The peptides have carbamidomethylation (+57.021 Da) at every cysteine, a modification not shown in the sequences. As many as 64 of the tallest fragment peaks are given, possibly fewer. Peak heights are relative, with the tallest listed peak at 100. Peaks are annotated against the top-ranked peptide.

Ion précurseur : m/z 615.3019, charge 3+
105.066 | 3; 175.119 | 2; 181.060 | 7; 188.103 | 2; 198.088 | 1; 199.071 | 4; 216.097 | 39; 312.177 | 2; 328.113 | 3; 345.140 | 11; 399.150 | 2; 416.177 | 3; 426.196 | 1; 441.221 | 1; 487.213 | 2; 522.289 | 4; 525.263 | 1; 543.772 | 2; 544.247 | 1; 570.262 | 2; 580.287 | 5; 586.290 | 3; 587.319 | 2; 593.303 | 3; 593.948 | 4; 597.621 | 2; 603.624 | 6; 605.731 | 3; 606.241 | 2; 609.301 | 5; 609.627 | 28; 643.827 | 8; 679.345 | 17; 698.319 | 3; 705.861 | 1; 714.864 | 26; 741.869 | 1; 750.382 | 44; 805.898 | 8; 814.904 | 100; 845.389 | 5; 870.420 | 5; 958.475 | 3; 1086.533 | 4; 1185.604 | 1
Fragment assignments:
175.119,y1 +R
312.177,y2 +H
441.221,y3 +E
570.262,y4 +E
698.319,y5 +Q
845.389,y6 +F
958.475,y7 +L
1086.533,y8 +Q
543.772,y8^2+
1185.604,y9 +V
593.303,y9^2+
643.827,y10^2+ +T
679.345,y11^2+ +A
714.864,y12^2+ +A
750.382,y13^2+ +A
814.904,y14^2+ +E
586.290,y15^3+ +Q
216.097,b2 +SQ
345.140,b3 +E
416.177,b4 +A
487.213,b5 +A
705.861,y12-18^2+
741.869,y13-17^2+
805.898,y14-18^2+
870.420,y15-17^2+
198.088,b2-18
199.071,b2-17
328.113,b3-17
399.150,b4-17
188.103,a2
609.301,precursor-18^3+
609.627,precursor-17^3+
Suggested sequence: SQEAAATVQLFQEEHR - 0.99
PTMs: none | Mass error: -1.2 ppm | Bonds covered: 15 of 15 | Residues the ladder does not order: none

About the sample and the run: The sample: run type: standard. The method of fragmentation was HCD. The sample consists of synthetic peptides.